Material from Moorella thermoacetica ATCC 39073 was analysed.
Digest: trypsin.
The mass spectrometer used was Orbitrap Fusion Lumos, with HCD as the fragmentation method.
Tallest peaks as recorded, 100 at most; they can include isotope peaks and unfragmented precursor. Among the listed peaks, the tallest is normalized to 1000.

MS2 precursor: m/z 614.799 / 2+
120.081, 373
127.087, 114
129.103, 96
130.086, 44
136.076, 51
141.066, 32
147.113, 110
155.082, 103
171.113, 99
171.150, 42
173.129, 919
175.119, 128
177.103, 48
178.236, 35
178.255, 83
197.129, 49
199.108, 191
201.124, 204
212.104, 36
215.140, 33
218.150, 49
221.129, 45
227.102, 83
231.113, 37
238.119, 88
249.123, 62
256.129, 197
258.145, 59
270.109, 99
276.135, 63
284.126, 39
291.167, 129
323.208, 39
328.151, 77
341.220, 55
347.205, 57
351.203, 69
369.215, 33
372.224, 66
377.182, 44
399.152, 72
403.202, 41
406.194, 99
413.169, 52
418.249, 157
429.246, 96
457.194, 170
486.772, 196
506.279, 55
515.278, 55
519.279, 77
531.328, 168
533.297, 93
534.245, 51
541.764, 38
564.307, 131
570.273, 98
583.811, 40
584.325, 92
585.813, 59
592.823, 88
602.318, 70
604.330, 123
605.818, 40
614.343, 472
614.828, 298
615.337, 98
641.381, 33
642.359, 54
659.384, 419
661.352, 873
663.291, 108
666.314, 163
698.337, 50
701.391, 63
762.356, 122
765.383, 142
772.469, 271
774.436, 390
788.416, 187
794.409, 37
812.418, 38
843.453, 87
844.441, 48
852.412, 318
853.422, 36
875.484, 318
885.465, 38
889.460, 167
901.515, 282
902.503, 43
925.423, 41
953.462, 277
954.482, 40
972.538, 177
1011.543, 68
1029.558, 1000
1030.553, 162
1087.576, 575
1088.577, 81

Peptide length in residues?
12 residues long.

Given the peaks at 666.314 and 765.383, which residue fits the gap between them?
A residue mass of 99.068, that of valine (V), matches the observed gap of 99.069.

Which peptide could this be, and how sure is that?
{"AGFTSVM[Oxidation]IDGSK": 0.99}

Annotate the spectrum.
mz,ion
120.081,imm(F)
852.412,y8
953.462,y9
788.416,y8-CH4SO
889.460,y9-CH4SO
666.314,y6
765.383,y7
291.167,y3
147.113,y1
406.194,y4
570.273,y11-H2O++
129.103,y1-H2O
519.279,y5
602.318,y6-CH4SO
276.135,b3
377.182,b4
130.086,y1-NH3
541.764,y10-H2O++
853.422,y8 13C
Probably mixed in: TVGPTLGADSLAK [z=2] - b2 201.124, y2 218.150, b3 258.145, y5 533.297, y6 604.330, y7 661.352, y8 774.436, b9 812.418, y9 875.484, y10 972.538, y11 1029.558